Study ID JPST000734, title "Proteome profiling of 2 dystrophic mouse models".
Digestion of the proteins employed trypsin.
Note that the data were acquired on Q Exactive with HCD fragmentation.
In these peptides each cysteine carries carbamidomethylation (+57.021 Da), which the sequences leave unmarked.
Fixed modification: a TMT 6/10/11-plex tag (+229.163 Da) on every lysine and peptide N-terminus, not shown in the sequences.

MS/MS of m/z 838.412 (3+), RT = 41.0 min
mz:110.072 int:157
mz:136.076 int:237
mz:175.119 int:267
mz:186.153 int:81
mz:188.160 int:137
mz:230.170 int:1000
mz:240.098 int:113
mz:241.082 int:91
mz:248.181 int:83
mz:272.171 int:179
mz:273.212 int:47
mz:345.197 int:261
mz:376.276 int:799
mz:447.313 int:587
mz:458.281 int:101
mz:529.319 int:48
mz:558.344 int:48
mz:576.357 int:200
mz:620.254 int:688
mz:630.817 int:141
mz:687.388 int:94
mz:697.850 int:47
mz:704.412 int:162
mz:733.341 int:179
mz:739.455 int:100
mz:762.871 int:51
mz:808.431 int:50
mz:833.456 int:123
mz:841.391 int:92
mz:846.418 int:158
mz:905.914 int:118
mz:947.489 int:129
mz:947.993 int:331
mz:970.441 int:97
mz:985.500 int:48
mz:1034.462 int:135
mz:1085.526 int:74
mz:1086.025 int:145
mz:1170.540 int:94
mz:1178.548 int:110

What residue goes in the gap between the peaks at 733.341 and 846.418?
The peaks are 113.077 apart, matching leucine or isoleucine (L/I) with residue mass 113.084.

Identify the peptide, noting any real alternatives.
DCDLLREQYEEEQEAK, 0.99

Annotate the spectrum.
136.08: Y immonium, 230.17: whole tag, 345.20: b1, 376.28: y1, 447.31: y2, 558.34: y3-H2O, 576.36: y3, 620.25: b3, 687.39: y4-NH3, 704.41: y4, 733.34: b4, 833.46: y5, 846.42: b5, 947.49: y13++, 985.50: b6-NH3

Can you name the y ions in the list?
y1, y2, y3, y4, y5 and y13.

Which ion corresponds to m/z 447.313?
The peak at m/z 447.313 is the ion y2, which here means the last 2 residues (AK), charge 1+.